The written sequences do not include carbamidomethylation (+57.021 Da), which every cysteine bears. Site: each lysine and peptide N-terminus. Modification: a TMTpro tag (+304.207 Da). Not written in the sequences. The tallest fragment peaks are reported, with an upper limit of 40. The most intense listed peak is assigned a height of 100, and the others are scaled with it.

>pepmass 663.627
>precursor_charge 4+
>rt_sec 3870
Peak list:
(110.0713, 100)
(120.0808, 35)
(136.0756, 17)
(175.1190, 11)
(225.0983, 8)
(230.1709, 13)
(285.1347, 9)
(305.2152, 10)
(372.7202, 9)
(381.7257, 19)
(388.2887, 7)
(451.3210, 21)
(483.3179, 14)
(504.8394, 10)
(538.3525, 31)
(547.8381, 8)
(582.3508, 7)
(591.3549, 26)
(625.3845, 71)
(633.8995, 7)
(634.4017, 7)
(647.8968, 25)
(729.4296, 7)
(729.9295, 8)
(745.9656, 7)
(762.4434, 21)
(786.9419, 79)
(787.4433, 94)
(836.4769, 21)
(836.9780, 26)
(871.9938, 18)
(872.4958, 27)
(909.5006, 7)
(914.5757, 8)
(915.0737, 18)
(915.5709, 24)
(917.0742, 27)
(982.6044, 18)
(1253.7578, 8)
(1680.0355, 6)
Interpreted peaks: H immonium (110.0713), b8++ 13C (787.4433), b8++ (786.9419), y3+ (625.3845), F immonium (120.0808), y2+ (538.3525), b10++ 13C (872.4958), b9++ 13C (836.9780), b5++ (591.3549), b6++ (647.8968), y1+ (451.3210), b9++ (836.4769), y4+ (762.4434), y4++ (381.7257), b10++ (871.9938), Y immonium (136.0756), b3++ (483.3179), cleaved tag (305.2152), y4-H2O++ (372.7202), internal FH (285.1347), b7++ 13C (729.9295), b4++ (547.8381), internal HS (225.0983), b7++ (729.4296), b5-H2O++ (582.3508)
Proposed sequence: KLDESIYDVAFHSSK
Confidence: 99%
Calculated mass: 2650.4788 Da
Bonds covered: 12 of 14
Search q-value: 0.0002
From protein: Striatin-3 (STRN3, Q13033)
Residues: 767-781
Taxon: Homo sapiens
Neutral mass: 2650.479 Da

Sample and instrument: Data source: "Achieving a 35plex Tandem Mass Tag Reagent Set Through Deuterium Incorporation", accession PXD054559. The sample material stems from Homo sapiens. Recorded for this sample: material: cells. Protein cleavage by trypsin. How were the ions fragmented? By HCD.